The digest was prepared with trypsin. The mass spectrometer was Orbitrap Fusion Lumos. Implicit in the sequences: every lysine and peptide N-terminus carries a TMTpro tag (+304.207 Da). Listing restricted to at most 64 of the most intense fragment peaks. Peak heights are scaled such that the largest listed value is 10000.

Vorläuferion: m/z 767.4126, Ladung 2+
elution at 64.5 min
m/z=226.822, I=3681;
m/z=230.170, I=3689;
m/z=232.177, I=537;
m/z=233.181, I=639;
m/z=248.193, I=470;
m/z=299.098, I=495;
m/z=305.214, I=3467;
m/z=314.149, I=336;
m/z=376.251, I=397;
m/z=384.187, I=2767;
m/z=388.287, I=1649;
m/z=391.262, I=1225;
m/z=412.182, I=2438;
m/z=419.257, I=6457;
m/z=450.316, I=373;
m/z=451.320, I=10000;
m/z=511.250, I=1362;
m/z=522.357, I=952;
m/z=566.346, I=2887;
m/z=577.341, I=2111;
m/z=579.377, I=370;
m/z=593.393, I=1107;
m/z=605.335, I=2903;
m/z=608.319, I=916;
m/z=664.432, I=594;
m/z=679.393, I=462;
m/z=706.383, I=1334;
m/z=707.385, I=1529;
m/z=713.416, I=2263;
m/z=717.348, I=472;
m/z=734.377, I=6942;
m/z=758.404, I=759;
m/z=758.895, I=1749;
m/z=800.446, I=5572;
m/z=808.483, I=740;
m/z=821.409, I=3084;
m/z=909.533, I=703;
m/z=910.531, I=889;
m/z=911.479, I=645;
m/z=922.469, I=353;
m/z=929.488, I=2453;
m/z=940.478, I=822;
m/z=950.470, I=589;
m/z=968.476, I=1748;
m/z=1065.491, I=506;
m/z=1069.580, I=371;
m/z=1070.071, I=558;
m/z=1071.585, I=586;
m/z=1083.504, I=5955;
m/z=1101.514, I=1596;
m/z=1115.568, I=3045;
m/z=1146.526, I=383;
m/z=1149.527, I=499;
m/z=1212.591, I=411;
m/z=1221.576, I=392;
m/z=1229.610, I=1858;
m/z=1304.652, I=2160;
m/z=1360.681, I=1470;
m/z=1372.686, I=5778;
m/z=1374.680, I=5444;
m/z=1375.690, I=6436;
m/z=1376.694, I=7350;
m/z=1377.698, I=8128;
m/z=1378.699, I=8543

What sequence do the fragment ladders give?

The precursor appears at m/z 767.4126 with charge 2+; its neutral mass is 1532.811 Da.

For the y series, read from the C-terminus and start from water plus a proton (19.018):
y1 451.320: +432.302 = K(+304.21)
y2 566.346: +115.026 = D
y3 713.416: +147.070 = F
y4 800.446: +87.030 = S
y5 929.488: +129.042 = E
y6 1115.568: +186.080 = W
From the end of the y ladder to the whole peptide (MH+): 418.25 = N with the terminal +304.21

b series, N-terminal residue first, counted from a proton (1.007):
b1 419.257: +418.250 = N with the terminal +304.21
b2 605.335: +186.078 = W
b3 734.377: +129.042 = E
b4 821.409: +87.032 = S
b5 968.476: +147.067 = F
b6 1083.504: +115.028 = D
Mass difference, last b ion to MH+ minus H2O: 432.30 = K(+304.21)

Record: peptide NWESFDK, matched; mass 1532.812 Da, calculated.

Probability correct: 0.99
Annotated peaks: whole tag (305.214) | a1 (391.262) | b1 (419.257) | y1 (451.320) | y2 (566.346) | a2 (577.341) | b2 (605.335) | a3 (706.383) | y3 (713.416) | b3-17 (717.348) | b3 (734.377) | parent-18^2 (758.404) | parent-17^2 (758.895) | y4 (800.446) | b4 (821.409) | y5-18 (911.479) | y5 (929.488) | a5 (940.478) | b5-18 (950.470) | b5 (968.476) | b6-18 (1065.491) | b6 (1083.504) | y6 (1115.568)